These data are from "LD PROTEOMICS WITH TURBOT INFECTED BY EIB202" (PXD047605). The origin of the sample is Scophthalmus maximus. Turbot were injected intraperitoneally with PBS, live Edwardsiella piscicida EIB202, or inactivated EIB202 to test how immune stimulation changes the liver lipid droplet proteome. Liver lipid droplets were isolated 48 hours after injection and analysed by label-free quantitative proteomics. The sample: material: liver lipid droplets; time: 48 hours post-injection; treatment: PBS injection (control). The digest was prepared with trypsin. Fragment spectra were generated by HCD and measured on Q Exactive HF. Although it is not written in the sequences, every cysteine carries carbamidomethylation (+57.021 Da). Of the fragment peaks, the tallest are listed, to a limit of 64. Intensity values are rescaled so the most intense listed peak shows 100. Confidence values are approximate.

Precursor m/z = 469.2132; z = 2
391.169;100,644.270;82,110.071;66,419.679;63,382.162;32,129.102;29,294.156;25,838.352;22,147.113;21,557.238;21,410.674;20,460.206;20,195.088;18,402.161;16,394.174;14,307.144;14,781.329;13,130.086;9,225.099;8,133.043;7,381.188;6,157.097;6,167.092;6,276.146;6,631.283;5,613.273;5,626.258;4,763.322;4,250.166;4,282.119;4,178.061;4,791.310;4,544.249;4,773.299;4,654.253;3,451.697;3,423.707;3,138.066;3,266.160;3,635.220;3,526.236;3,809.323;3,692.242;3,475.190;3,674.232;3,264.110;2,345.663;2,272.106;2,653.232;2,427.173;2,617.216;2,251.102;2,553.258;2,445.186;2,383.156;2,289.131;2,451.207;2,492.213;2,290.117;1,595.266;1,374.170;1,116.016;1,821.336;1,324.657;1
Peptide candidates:
* VGHSYSCK (0.99)
Mass error: -0.5 ppm | Matched intensity: 90% | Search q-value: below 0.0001 | Order taken from the database: none
Peak identities: {"147.113": "y1", "307.144": "y2", "394.174": "y3", "557.238": "y4", "644.270": "y5", "781.329": "y6", "391.169": "y6++", "838.352": "y7", "419.679": "y7++", "157.097": "b2", "294.156": "b3", "381.188": "b4", "544.249": "b5", "631.283": "b6", "791.310": "b7", "130.086": "y1-NH3", "289.131": "y2-H2O", "290.117": "y2-NH3", "626.258": "y5-H2O", "763.322": "y6-H2O", "382.162": "y6-H2O++", "410.674": "y7-H2O++", "276.146": "b3-H2O", "526.236": "b5-H2O", "613.273": "b6-H2O", "773.299": "b7-H2O", "129.102": "a2", "266.160": "a3", "460.206": "precursor-H2O++", "167.092": "internal GH-CO", "195.088": "internal GH", "225.099": "internal HS", "251.102": "internal SY", "264.110": "internal GHS-H2O", "282.119": "internal GHS", "475.190": "internal HSYS", "110.071": "Imm-H", "133.043": "Imm-C(cam)"}